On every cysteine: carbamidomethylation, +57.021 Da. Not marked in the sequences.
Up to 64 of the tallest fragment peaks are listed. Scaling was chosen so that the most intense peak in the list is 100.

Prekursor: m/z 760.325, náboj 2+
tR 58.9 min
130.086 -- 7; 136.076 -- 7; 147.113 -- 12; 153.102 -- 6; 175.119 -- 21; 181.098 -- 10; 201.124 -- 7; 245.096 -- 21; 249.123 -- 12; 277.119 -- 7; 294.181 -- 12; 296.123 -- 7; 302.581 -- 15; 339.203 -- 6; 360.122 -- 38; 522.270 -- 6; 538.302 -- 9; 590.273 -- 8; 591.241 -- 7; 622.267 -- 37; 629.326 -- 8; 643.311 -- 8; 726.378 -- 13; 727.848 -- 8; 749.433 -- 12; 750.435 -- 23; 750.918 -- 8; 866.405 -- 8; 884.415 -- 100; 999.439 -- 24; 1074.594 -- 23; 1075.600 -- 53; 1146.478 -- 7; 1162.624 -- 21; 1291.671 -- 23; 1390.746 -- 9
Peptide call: FEPM(+15.99)DPGSGYEFK (0.99)
Modifications: oxidation on M4
Chemical formula: C69H94N14O23S
Calculated monoisotopic mass: 1518.6337 Da
Share of listed intensity explained: 52%
Neutral mass: 1518.635 Da
What each peak is:
130.086 -- 7 y1-NH3; 136.076 -- 7 immonium Y; 147.113 -- 12 y1; 153.102 -- 6 ?; 175.119 -- 21 ?; 181.098 -- 10 ?; 201.124 -- 7 ?; 245.096 -- 21 internal-PM(+15.99); 249.123 -- 12 a2; 277.119 -- 7 b2; 294.181 -- 12 y2; 296.123 -- 7 ?; 302.581 -- 15 ?; 339.203 -- 6 ?; 360.122 -- 38 internal-PM(+15.99)D; 522.270 -- 6 ?; 538.302 -- 9 ?; 590.273 -- 8 y11-CH4SO(2+); 591.241 -- 7 internal-PGSGYE; 622.267 -- 37 y11(2+); 629.326 -- 8 ?; 643.311 -- 8 y5; 726.378 -- 13 ?; 727.848 -- 8 ?; 749.433 -- 12 ?; 750.435 -- 23 ?; 750.918 -- 8 ?; 866.405 -- 8 y8-H2O; 884.415 -- 100 y8; 999.439 -- 24 y9; 1074.594 -- 23 ?; 1075.600 -- 53 ?; 1146.478 -- 7 y10; 1162.624 -- 21 ?; 1291.671 -- 23 ?; 1390.746 -- 9 ?

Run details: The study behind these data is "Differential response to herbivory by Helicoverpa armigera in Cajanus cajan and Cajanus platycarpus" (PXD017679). Sample origin: Cajanus cajan. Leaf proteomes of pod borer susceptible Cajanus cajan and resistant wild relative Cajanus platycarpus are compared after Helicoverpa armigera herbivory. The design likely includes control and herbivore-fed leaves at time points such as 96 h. Recorded for this sample: material: leaf. Cleavage enzyme: trypsin. The spectra were recorded on Q Exactive HF.